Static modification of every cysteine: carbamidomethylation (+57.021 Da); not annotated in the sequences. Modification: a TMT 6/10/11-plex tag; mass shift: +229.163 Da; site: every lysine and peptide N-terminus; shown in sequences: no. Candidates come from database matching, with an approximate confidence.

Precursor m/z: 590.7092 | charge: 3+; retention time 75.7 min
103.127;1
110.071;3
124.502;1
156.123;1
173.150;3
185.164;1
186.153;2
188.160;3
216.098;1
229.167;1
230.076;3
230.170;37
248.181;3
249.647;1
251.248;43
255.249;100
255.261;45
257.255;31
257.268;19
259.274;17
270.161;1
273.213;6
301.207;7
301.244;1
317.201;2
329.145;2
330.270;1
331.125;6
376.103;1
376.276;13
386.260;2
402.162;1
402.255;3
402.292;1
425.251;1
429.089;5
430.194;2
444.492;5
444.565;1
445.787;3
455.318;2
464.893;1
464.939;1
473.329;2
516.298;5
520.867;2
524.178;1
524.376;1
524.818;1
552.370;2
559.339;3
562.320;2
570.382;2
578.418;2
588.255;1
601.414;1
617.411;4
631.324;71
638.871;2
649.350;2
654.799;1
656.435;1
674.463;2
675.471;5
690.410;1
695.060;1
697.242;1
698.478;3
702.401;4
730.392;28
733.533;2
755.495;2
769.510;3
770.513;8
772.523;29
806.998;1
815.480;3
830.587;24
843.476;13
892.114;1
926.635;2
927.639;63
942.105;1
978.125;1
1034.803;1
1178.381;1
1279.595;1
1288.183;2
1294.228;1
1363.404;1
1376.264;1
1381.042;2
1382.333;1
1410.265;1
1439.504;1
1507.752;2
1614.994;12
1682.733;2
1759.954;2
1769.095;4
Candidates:
1. ATNDVIPPKK [near certain, 99%]
Mods: only the fixed ones
Calculated monoisotopic mass: 1769.1020 Da
Precursor error: +2.2 ppm
Matched intensity: 40%
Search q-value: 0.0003
Ion assignments:
mz,ion
230.17,cleaved tag
273.21,a1
301.21,b1
329.15,internal-NDV
331.13,internal-TND
376.28,y1
402.26,b2
430.19,internal-TNDV
516.30,b3
520.87,y5^2
552.37,internal-PPK
631.32,b4
702.40,a5
730.39,b5
733.53,y2
815.48,a6
830.59,y3
843.48,b6
927.64,y4

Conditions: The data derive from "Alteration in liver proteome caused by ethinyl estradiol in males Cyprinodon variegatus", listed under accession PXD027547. Organism(s): Cyprinodon variegatus. Digestion was done with trypsin. The instrument in this experiment was LTQ Orbitrap Elite.